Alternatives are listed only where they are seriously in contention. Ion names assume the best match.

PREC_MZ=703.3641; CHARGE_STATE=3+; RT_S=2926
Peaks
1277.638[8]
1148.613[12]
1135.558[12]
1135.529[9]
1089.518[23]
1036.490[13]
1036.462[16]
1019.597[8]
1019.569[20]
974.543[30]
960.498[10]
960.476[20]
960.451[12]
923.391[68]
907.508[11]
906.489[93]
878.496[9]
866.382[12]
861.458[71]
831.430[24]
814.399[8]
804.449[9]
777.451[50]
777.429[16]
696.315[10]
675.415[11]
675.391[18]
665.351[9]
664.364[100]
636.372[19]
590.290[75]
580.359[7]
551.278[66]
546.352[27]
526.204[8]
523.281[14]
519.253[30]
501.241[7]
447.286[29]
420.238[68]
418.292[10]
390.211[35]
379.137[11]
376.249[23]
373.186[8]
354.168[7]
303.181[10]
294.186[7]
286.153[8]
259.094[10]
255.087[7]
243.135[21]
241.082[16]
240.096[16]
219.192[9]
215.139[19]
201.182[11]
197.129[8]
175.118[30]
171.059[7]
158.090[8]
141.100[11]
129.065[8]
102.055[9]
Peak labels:
- b3+, 664.364
- b5+, 906.489
- y5+, 590.290
- b1+, 420.238
- b2+, 551.278
- b4+, 777.451
- y3+, 390.211
- y4+, 519.253
- y1+, 175.118
- y7+, 831.430
- y9+, 1089.518
- internal LE, 243.135
- b6+, 1019.569
- y8+, 960.476
- internal LE-CO, 215.139
- a3+, 636.372
- internal EE-H2O, 241.082
- a2+, 523.281
- b7+, 1148.613
- internal EE, 259.094
- y2+, 303.181
- a5+, 878.496
- imm(E), 102.055
- y2-NH3+, 286.153
- y1-NH3+, 158.090
- b8+, 1277.638
- y7-NH3+, 814.399
- y3-NH3+, 373.186
- y4-H2O+, 501.241
Top candidate: (itraq8)-DMLLELEEQLAESQR
Posterior probability: 99%
Monoisotopic mass: 2107.0774 Da
Precursor mass error: -3.3 ppm
Share of listed intensity explained: 60%
Cleavages seen: 13 of 14
Protein: Leucine-rich repeat flightless-interacting protein 1 (Lrrfip1, Q3UZ39)
Position in protein: 141-155
Measured neutral mass: 2107.070 Da

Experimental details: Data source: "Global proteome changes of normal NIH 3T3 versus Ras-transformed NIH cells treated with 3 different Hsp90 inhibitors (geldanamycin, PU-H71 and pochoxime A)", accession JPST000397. The sample originates from Mus musculus. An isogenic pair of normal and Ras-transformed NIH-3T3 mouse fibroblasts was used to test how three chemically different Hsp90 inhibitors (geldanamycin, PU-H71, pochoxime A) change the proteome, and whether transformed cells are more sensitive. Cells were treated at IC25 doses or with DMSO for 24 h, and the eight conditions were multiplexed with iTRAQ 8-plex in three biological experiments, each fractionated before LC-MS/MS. Sample details: material: cultured fibroblast cells; time: 24 h treatment; medium: DMEM with 10% fetal bovine serum; mixed in run: normal NIH-3T3 and Ras-transformed NIH-3T3 cells treated with vehicle (DMSO), geldanamycin, PU-H71 or pochoxime A. Protein digestion was performed with trypsin. Data acquired on TripleTOF 5600.